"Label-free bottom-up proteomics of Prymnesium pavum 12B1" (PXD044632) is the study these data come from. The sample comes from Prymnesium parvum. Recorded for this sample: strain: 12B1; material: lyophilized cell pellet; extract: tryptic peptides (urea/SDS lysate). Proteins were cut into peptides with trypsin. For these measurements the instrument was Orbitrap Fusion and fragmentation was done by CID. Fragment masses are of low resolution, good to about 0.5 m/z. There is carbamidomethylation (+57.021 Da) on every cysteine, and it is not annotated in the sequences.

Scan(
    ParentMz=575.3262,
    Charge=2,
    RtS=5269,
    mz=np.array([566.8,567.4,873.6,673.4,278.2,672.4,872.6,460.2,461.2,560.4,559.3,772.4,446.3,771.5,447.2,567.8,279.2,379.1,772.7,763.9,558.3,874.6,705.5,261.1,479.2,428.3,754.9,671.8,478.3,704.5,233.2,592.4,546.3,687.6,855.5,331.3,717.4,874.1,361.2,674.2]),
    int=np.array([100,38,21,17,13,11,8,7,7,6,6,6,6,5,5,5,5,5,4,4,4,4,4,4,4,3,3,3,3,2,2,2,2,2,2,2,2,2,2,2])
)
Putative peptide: YNTVLLDLAK - 0.99
Modified residues: none
Chemical formula: C53H88N12O16
Error: -5.5 ppm
Intensity explained: 23%
Backbone bonds with an ion: 6 of 9
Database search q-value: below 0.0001
Protein: Adenylosuccinate lyase (AB1Y20_004926, A0AB34IXG3)
Position in protein: 267-276
Organism: Prymnesium parvum
Observed mass: 1148.638 Da
Stretches of unproven order: Y1-N2, L8-K10
Marked peaks:
- 261.1: b_2-17
- 278.2: b_2
- 331.3: y_3
- 361.2: b_3-18
- 379.1: b_3
- 428.3: y_4-18
- 446.3: y_4
- 460.2: b_4-18
- 478.3: b_4
- 559.3: y_5
- 672.4: y_6
- 704.5: b_6
- 771.5: y_7
- 855.5: y_8-17
- 872.6: y_8